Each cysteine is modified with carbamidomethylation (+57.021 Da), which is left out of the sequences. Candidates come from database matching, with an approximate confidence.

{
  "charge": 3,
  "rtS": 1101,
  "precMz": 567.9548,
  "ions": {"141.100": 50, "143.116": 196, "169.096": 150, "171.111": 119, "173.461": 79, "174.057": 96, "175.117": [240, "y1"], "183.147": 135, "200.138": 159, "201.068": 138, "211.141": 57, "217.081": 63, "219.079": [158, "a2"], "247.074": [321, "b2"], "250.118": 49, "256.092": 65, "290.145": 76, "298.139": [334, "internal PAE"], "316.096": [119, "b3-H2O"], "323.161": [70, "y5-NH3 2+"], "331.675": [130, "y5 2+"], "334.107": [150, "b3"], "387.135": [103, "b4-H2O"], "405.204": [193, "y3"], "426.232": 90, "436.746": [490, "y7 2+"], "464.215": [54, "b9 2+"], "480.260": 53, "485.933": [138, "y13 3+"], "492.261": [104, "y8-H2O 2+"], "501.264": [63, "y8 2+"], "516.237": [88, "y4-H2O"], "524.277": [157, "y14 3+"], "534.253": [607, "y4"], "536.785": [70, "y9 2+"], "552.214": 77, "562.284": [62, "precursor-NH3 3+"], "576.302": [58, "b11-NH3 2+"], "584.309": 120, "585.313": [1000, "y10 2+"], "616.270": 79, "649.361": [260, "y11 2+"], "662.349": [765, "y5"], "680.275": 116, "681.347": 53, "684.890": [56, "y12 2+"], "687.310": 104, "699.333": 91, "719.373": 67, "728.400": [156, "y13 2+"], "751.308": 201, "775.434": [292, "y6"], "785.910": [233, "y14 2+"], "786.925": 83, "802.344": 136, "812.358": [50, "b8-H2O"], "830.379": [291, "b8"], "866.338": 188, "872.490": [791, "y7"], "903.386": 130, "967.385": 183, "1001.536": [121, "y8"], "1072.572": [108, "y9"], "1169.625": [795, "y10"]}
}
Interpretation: MDSAKPAEPLKETER, secure
Modified residues: none | Elemental formula: C71H120N20O26S | Theoretical neutral mass: 1700.8403 Da | Share of listed intensity explained: 73% | Source protein: Cell division protein FtsZ (ftsZ, D5RBA6) | Position in protein: 327-341

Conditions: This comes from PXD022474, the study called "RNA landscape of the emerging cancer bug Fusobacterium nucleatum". Origin (species): Fusobacterium nucleatum subsp. nucleatum ATCC 23726. Conditions of this sample: strain: ATCC 23726. Enzyme used for proteolysis: trypsin. How were the spectra acquired? On Orbitrap Fusion, using HCD.